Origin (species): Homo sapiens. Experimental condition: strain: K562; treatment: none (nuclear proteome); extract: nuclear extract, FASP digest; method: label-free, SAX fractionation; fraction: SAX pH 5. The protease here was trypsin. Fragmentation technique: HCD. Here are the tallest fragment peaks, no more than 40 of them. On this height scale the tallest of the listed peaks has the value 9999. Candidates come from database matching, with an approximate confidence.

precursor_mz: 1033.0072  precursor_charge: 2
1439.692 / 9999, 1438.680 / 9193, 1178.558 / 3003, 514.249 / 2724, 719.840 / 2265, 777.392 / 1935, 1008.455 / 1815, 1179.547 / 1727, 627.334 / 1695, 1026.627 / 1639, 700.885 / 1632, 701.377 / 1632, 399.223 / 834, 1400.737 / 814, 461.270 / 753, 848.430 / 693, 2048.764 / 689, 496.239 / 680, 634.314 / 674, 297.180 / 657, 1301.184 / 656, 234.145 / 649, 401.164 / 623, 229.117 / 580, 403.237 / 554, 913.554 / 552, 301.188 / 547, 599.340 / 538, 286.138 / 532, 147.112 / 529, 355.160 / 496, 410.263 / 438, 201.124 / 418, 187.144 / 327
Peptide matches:
1. LDIN[Deamidated]GLPYGLC[Carbamidomethyl]AGC[Carbamidomethyl]VNLSK - very strong
Calculated monoisotopic mass: 2064.0020 Da
Precursor mass error: -1.0 ppm
Share of listed intensity explained: 75%
Protein: Zinc finger protein 521 (ZNF521, Q96K83)
Assignments:
mz,ion
147.112,y_1
201.124,a_2
229.117,b_2
234.145,y_2
286.138,internal IN[Deamidated]G
399.223,internal IN[Deamidated]GL
401.164,internal DIN[Deamidated]G
461.270,y_4
496.239,b_5-H2O
514.249,b_5
599.340,a_6
627.334,b_6
719.840,y_13^2
777.392,y_7
848.430,y_8
1008.455,y_9
1178.558,y_11
1438.680,y_13
1439.692,y_13 iso1